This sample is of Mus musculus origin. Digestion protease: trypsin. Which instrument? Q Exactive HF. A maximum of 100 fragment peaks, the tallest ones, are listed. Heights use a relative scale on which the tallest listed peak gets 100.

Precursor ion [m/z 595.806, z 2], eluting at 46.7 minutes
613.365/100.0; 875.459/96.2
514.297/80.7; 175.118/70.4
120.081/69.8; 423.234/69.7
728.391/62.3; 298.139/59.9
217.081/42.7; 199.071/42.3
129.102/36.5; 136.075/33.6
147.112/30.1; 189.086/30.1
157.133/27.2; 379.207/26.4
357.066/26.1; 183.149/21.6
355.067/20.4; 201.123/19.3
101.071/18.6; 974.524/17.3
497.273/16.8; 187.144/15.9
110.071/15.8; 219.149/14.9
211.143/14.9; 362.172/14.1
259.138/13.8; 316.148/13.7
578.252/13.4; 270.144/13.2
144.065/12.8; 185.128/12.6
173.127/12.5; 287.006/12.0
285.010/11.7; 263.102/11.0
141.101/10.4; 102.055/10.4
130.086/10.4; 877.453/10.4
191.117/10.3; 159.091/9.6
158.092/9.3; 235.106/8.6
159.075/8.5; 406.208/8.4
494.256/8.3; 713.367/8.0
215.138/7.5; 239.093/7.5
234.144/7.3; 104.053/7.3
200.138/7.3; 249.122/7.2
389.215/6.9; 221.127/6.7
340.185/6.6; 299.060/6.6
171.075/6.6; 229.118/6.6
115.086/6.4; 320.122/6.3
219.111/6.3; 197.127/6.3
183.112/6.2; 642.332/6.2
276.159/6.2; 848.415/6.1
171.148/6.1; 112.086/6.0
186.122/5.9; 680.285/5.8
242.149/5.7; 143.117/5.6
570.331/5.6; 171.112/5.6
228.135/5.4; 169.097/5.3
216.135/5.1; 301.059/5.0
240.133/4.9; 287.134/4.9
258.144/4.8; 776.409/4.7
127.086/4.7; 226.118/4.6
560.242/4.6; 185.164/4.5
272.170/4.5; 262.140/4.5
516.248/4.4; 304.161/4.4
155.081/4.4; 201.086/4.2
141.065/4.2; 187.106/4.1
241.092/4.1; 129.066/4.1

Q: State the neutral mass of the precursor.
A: In daltons, 1189.597, from (m/z − 1.00728) × 2.

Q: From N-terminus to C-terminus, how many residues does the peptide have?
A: A total of 10 residues.

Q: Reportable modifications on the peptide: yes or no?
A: No, there is none to report.

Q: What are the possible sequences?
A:
1. DTVFDVPIER | 99%

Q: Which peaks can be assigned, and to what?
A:
mz,ion
175.118,y1 +R
304.161,y2 +E
514.297,y4 +PI
613.365,y5 +V
728.391,y6 +D
875.459,y7 +F
974.524,y8 +V
217.081,b2 +DT
316.148,b3 +V
158.092,y1-NH3
287.134,y2-NH3
497.273,y4-NH3
199.071,b2-H2O
298.139,b3-H2O
189.086,a2
173.127,TV-CO internal
183.112,TV-H2O internal
183.149,PI-CO internal
197.127,VP internal
201.123,TV internal
211.143,PI internal
235.106,FD-CO internal
263.102,FD internal
340.185,PIE internal
362.172,VFD internal
102.055,imm E
112.086,imm R-NH3
120.081,imm F

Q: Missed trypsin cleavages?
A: Missed cleavages: none.

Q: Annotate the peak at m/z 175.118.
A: Ion: y1. m/z: 175.118. Corresponds to the last residue (R), charge 1+.

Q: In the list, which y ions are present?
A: y1, y2, y4, y5, y6, y7 and y8.